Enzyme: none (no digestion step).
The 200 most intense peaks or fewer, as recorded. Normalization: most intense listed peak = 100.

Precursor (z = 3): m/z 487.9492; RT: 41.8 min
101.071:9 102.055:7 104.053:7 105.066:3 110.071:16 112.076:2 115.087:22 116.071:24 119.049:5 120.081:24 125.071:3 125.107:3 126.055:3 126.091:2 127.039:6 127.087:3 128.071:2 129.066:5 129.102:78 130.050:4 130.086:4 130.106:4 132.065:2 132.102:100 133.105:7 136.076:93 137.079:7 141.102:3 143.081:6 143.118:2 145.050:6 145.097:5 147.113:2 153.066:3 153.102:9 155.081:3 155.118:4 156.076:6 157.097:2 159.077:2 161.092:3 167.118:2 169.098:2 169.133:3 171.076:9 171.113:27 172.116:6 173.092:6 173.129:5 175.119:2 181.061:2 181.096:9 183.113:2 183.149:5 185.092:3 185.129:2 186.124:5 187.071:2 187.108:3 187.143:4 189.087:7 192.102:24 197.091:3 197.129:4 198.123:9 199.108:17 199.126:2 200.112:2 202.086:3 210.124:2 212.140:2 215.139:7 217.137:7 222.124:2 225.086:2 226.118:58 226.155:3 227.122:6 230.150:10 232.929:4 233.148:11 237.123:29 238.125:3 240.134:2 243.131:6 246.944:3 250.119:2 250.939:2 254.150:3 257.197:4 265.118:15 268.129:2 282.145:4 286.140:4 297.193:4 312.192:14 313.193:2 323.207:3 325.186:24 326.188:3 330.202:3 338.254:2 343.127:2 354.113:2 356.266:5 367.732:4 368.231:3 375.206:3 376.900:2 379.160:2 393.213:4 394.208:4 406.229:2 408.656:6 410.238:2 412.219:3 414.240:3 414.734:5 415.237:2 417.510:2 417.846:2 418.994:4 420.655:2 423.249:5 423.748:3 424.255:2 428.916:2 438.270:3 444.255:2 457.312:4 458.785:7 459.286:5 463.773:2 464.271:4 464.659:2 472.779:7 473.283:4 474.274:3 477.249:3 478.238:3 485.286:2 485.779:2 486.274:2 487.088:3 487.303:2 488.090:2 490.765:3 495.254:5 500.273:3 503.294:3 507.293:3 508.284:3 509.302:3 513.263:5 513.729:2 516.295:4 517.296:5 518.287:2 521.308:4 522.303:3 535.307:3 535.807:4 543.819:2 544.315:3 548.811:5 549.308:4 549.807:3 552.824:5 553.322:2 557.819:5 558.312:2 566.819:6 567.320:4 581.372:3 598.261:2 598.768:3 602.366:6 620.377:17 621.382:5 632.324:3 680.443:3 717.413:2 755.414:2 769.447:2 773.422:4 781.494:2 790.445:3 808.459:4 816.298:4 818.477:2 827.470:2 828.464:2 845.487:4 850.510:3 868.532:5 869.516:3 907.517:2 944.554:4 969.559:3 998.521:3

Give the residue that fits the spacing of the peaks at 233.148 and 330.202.
The gap comes to 97.054. The residue that fits is proline (P), residue mass 97.053.

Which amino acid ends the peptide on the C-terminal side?
That is leucine or isoleucine (L/I).

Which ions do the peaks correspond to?
101.071 [immonium Q], 132.102 [y1], 133.105 [y1 iso1], 136.076 [immonium Y], 137.079 [immonium Y iso1], 215.139 [y2-H2O], 233.148 [y2], 237.123 [a2], 238.125 [a2 iso1], 265.118 [b2], 268.129 [STP-H2O internal], 286.140 [STP internal], 312.192 [y3-H2O], 313.193 [y3-H2O iso1], 325.186 [VPQ internal], 326.188 [VPQ internal iso1], 330.202 [y3], 356.266 [KKV internal], 375.206 [b3-H2O], 393.213 [b3], 412.219 [PQVS internal], 414.240 [b7-H2O++], 414.734 [b7-NH3++], 415.237 [b7-NH3++ iso1], 423.249 [b7++], 423.748 [b7++ iso1], 424.255 [VPQV internal], 457.312 [TKKV internal], 463.773 [b8-H2O++], 464.271 [b8-NH3++], 472.779 [b8++], 473.283 [b8++ iso1], 500.273 [y5-H2O], 503.294 [b4-H2O], 507.293 [b9-H2O++], 513.263 [PQVST internal], 516.295 [b9++], 518.287 [y5], 521.308 [b4], 557.819 [b10-H2O++], 558.312 [b10-NH3++], 566.819 [b10++], 567.320 [b10++ iso1], 602.366 [b5-H2O], 620.377 [b5], 621.382 [b5 iso1], 827.470 [b7-H2O], 845.487 [b7], 944.554 [b8]

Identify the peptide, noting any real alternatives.
YTKKVPQVSTPTL
How sure: 0.99
Could also be: none close

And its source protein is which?
Albumin (ALB, P02768), residues 435 to 447.